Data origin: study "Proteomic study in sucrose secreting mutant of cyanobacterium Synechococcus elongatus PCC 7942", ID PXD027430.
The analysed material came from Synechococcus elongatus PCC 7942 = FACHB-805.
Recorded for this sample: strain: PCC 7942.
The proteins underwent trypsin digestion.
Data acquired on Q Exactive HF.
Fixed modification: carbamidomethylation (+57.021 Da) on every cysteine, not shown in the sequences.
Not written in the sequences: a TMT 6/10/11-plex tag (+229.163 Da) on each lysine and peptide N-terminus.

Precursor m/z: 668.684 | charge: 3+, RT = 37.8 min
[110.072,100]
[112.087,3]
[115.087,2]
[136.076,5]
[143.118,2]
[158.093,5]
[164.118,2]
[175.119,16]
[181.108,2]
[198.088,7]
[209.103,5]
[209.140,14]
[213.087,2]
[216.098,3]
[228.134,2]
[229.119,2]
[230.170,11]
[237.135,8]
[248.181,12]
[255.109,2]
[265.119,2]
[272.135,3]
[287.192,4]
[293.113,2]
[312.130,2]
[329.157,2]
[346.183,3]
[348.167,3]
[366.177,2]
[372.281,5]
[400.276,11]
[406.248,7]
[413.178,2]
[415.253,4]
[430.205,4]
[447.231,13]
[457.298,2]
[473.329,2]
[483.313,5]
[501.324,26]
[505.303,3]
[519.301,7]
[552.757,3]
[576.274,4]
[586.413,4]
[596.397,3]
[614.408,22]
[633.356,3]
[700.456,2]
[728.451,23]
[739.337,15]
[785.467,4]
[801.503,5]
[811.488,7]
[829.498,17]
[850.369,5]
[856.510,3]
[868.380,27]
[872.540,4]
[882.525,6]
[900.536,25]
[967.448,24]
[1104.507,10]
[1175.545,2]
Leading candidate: GITINTAHVEYETGNR [confident, 99%]
Modified residues: only the fixed ones; Measured neutral mass: 2003.030 Da; Order not shown by the fragments: G14-N15
Peak identities:
[110.072,100] <immonium H>
[112.087,3] <immonium R-NH3>
[115.087,2] <unknown>
[136.076,5] <immonium Y>
[143.118,2] <unknown>
[158.093,5] <y1-NH3>
[164.118,2] <unknown>
[175.119,16] <y1>
[181.108,2] <internal AH-CO>
[198.088,7] <internal NT-H2O>
[209.103,5] <internal AH>
[209.140,14] <internal HV-CO>
[213.087,2] <unknown>
[216.098,3] <internal NT>
[228.134,2] <internal IN>
[229.119,2] <internal VE>
[230.170,11] <tag ion>
[237.135,8] <internal HV>
[248.181,12] <unknown>
[255.109,2] <unknown>
[265.119,2] <internal EY-CO>
[272.135,3] <y2-NH3>
[287.192,4] <b1>
[293.113,2] <internal EY>
[312.130,2] <unknown>
[329.157,2] <y3-NH3>
[346.183,3] <y3>
[348.167,3] <internal HVE-H2O>
[366.177,2] <internal HVE>
[372.281,5] <a2>
[400.276,11] <b2>
[406.248,7] <unknown>
[413.178,2] <unknown>
[415.253,4] <unknown>
[430.205,4] <y4-NH3>
[447.231,13] <y4>
[457.298,2] <unknown>
[473.329,2] <a3>
[483.313,5] <b3-H2O>
[501.324,26] <b3>
[505.303,3] <unknown>
[519.301,7] <b8²⁺>
[552.757,3] <y9²⁺>
[576.274,4] <y5>
[586.413,4] <a4>
[596.397,3] <b4-H2O>
[614.408,22] <b4>
[633.356,3] <b10²⁺>
[700.456,2] <a5>
[728.451,23] <b5>
[739.337,15] <y6>
[785.467,4] <unknown>
[801.503,5] <a6>
[811.488,7] <b6-H2O>
[829.498,17] <b6>
[850.369,5] <y7-H2O>
[856.510,3] <unknown>
[868.380,27] <y7>
[872.540,4] <a7>
[882.525,6] <b7-H2O>
[900.536,25] <b7>
[967.448,24] <y8>
[1104.507,10] <y9>
[1175.545,2] <y10>